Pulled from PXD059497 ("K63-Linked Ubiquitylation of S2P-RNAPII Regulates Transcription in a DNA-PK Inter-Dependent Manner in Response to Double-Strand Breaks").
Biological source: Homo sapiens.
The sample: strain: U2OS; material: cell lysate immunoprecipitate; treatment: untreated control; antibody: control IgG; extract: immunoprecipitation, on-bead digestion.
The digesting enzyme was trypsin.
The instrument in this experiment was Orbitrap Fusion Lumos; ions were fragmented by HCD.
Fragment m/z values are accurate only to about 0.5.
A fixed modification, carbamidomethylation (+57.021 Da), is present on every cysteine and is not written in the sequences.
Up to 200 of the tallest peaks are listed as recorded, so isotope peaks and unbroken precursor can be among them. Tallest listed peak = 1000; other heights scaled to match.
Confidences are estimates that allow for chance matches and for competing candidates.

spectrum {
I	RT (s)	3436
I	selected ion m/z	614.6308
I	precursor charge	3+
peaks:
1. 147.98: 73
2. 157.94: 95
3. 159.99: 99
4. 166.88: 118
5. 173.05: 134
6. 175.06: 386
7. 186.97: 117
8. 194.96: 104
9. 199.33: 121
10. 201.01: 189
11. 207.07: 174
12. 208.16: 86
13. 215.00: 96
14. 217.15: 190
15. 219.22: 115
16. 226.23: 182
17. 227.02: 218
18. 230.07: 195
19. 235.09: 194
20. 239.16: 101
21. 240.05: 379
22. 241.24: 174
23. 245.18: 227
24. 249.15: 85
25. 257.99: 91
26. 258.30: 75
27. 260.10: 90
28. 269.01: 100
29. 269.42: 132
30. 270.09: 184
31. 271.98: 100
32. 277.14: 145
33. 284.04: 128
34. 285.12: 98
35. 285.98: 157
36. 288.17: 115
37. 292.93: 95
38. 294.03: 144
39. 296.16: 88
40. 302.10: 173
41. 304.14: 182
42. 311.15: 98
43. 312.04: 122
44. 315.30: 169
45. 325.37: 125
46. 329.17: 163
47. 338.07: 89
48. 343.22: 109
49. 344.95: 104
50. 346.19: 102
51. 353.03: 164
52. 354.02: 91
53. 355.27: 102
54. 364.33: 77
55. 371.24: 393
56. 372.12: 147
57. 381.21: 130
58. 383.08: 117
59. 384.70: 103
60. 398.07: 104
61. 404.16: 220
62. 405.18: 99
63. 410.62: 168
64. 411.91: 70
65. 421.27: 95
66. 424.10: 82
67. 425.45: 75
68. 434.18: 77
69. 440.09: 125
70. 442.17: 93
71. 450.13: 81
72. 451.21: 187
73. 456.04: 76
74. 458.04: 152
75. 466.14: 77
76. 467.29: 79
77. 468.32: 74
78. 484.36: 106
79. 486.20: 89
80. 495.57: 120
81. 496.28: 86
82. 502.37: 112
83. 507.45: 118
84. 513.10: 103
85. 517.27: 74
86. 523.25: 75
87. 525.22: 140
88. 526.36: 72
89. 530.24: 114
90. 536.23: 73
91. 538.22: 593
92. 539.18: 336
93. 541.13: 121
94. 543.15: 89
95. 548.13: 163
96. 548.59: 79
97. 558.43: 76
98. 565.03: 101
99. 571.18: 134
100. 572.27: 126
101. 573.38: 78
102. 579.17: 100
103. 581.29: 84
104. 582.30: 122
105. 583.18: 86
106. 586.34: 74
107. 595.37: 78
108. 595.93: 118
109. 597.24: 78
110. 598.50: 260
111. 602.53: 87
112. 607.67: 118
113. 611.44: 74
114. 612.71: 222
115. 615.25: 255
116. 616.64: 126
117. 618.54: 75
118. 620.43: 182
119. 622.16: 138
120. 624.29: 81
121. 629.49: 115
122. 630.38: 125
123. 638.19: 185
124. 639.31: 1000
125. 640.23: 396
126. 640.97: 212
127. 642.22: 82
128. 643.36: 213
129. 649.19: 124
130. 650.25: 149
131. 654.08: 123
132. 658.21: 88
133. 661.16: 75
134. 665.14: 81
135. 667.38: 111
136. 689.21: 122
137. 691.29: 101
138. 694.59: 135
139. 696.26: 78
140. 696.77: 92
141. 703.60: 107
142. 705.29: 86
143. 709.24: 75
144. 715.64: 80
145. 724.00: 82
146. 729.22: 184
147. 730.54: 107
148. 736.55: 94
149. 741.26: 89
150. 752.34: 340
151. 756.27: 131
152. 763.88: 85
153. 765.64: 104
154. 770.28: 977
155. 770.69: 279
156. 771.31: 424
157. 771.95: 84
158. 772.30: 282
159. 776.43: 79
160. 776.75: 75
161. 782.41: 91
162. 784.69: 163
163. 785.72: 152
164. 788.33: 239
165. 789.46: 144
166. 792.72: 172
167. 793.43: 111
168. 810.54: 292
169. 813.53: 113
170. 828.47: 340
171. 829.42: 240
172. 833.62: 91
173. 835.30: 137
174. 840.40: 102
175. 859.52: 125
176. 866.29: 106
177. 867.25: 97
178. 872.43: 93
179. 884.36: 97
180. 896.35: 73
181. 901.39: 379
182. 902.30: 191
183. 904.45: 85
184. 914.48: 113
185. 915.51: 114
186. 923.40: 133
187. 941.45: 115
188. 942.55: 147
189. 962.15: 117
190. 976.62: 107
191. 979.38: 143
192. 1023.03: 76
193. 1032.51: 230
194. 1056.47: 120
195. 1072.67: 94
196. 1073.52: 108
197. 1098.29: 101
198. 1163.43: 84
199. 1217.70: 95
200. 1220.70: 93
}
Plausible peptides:
1. EKLLGDGDLMMTSFER 99%
Modified residues: none | Monoisotopic mass: 1840.8699 Da | Mass error: +0.4 ppm | Intensity explained: 23% | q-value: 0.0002 | Source protein: Ankyrin repeat domain-containing protein 11 (ANKRD11, Q6UB99) | Location: 1570-1585 | Taxon: Homo sapiens | Precursor neutral mass: 1840.871 Da | Order taken from the database: E1-K2, G5-D8
Annotation:
175.06 y1
240.05 b2-H2O
258.30 b2
304.14 y2
371.24 b3
434.18 y3-NH3
451.21 y3
467.29 b4-NH3
484.36 b4
523.25 b5-H2O
538.22 y4
602.53 b11(2+)
639.31 y5
640.23 y5 13C
736.55 y13(2+)
752.34 y6-H2O
770.28 y6
828.47 b8
901.39 y7
902.30 y7 13C
941.45 b9
1072.67 b10